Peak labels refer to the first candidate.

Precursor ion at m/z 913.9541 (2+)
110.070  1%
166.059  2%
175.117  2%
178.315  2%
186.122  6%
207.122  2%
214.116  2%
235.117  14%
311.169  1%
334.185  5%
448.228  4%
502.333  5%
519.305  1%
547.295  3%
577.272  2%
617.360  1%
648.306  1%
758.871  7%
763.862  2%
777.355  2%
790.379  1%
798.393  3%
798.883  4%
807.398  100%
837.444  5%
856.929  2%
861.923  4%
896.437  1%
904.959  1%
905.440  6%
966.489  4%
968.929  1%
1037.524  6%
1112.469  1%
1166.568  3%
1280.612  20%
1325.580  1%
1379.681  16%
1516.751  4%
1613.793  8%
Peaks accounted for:
m/z 175.117: y1 +R
m/z 502.333: y4 +LTL
m/z 617.360: y5 +D
m/z 837.444: y7 +GY
m/z 966.489: y8 +E
m/z 1037.524: y9 +A
m/z 1166.568: y10 +E
m/z 1280.612: y11 +N
m/z 1379.681: y12 +V
m/z 1516.751: y13 +H
m/z 758.871: y13^2
m/z 1613.793: y14 +P
m/z 807.398: y14^2
m/z 856.929: y15^2 +V
m/z 214.116: b2 +NV
m/z 311.169: b3 +P
m/z 448.228: b4 +H
m/z 547.295: b5 +V
m/z 790.379: b7 +NE
m/z 1325.580: b12
m/z 798.393: y14-18^2
m/z 798.883: y14-17^2
m/z 186.122: a2
m/z 519.305: a5
m/z 904.959: parent-18^2
m/z 905.440: parent-17^2
m/z 207.122: int. PH-28
m/z 235.117: int. PH
m/z 334.185: int. VPH
m/z 577.272: int. PHVNE
m/z 648.306: int. PHVNEA
m/z 110.070: Imm-H
Rank 1: NVPHVNEAEGYDLTLR - 99%
Elemental formula: C79H123N23O27 | Precursor mass error: -1.2 ppm | Share of listed intensity explained: 94% | Cleavages seen: 12 of 15 | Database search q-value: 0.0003

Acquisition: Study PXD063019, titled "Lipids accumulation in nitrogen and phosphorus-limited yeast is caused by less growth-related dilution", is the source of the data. The study covers Yarrowia lipolytica and Rhodotorula toruloides. Sample details: strain: IFO0880; material: cells; method: label-free data-dependent acquisition, Orbitrap Fusion Lumos. Proteolytic enzyme: trypsin. Spectra were acquired by HCD fragmentation.